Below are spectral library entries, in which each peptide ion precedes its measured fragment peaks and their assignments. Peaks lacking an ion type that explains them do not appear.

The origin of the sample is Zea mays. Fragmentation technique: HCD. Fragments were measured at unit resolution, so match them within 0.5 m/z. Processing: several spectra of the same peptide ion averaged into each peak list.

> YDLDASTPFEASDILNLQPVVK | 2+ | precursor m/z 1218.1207
147.22 -> I=13.4 (y1),
228.21 -> I=18.6 (y2-H2O),
246.26 -> I=21.2 (y2),
279.13 -> I=20.2 (b2),
345.36 -> I=15.6 (y3),
374.21 -> I=16.1 (b3-H2O),
392.22 -> I=13.0 (b3),
442.35 -> I=100.0 (y4),
443.28 -> I=30.7 (y4 M+1),
507.34 -> I=23.8 (b4),
552.42 -> I=18.5 (y5-H2O),
553.42 -> I=31.5 (y5-NH3),
570.45 -> I=23.9 (y5),
578.35 -> I=20.7 (b5),
647.35 -> I=25.0 (b6-H2O),
683.56 -> I=14.9 (y6),
748.52 -> I=15.4 (b7-H2O),
797.51 -> I=31.9 (y7),
798.64 -> I=12.7 (y7 M+1),
910.62 -> I=27.2 (y8),
911.57 -> I=12.8 (y8 M+1),
1023.78 -> I=19.5 (y9),
1225.77 -> I=21.6 (y11),
1296.83 -> I=36.7 (y12),
1297.87 -> I=14.9 (y12 M+1),
1670.05 -> I=74.0 (y15),
1671.04 -> I=70.5 (y15 M+1)
Estimated probability: 99%

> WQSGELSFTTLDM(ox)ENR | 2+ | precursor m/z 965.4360
175.18 -> I=52.7 (y1),
297.16 -> I=43.6 (b2-H2O),
298.14 -> I=91.1 (b2-NH3),
315.22 -> I=66.9 (b2),
402.24 -> I=34.2 (b3),
459.31 -> I=34.3 (b4),
498.30 -> I=32.2 (y8++),
565.39 -> I=32.2 (y4),
894.50 -> I=33.7 (y7),
995.56 -> I=69.4 (y8),
1142.63 -> I=50.8 (y9),
1229.62 -> I=100.0 (y10),
1342.83 -> I=43.4 (y11),
1615.84 -> I=67.2 (y14),
1616.87 -> I=58.5 (y14 M+1)
Estimated probability: 99%